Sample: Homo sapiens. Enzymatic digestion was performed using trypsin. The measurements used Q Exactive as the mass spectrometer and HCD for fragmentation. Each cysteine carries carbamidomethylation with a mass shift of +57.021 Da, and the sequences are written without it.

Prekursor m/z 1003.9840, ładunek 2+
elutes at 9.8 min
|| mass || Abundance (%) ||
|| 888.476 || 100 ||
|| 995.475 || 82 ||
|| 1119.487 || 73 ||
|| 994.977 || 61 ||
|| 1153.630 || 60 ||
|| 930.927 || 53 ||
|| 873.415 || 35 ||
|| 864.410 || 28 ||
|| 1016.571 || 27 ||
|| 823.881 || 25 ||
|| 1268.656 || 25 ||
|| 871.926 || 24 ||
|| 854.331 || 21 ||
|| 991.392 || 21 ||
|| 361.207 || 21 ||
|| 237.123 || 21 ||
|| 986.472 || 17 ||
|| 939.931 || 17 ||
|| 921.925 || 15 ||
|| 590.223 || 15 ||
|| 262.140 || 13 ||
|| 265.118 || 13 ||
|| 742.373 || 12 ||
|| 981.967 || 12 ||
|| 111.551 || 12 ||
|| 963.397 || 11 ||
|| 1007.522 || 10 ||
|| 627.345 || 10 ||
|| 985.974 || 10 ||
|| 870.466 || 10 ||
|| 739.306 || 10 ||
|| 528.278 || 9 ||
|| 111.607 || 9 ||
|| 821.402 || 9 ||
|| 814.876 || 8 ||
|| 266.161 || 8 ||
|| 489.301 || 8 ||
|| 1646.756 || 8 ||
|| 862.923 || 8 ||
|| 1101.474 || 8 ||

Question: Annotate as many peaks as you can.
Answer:
| m/z | ion |
|---|---|
| 888.476 | y8 |
| 995.475 | precursor-NH3++ |
| 1119.487 | b9 |
| 994.977 | precursor-H2O++ |
| 1153.630 | y10 |
| 930.927 | b16++ |
| 873.415 | b15++ |
| 864.410 | b15-H2O++ |
| 1016.571 | y9 |
| 823.881 | b14++ |
| 1268.656 | y11 |
| 871.926 | y15++ |
| 854.331 | b7 |
| 991.392 | b8 |
| 361.207 | y3 |
| 237.123 | a2 |
| 921.925 | b16-H2O++ |
| 262.140 | y2 |
| 265.118 | b2 |
| 963.397 | a8 |
| 627.345 | internal-PSNTKV |
| 870.466 | y8-H2O |
| 739.306 | b6 |
| 528.278 | internal-PSNTK |
| 821.402 | y14++ |
| 814.876 | b14-H2O++ |
| 266.161 | internal-HK |
| 489.301 | y4 |
| 1646.756 | b14 |
| 862.923 | y15-H2O++ |
| 1101.474 | b9-H2O |

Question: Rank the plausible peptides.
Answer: {"TYTCNVDHKPSNTKVDK": "confident"}

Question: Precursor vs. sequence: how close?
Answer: Calculated m/z 1003.9836 implies an error of +0.4 ppm.

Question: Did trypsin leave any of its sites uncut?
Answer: Total missed: 1 (after K14).

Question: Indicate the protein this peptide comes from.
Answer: Immunoglobulin heavy constant gamma 2 (IGHG2, P01859), residues 80 to 96 (other genes whose proteins hold it: 1).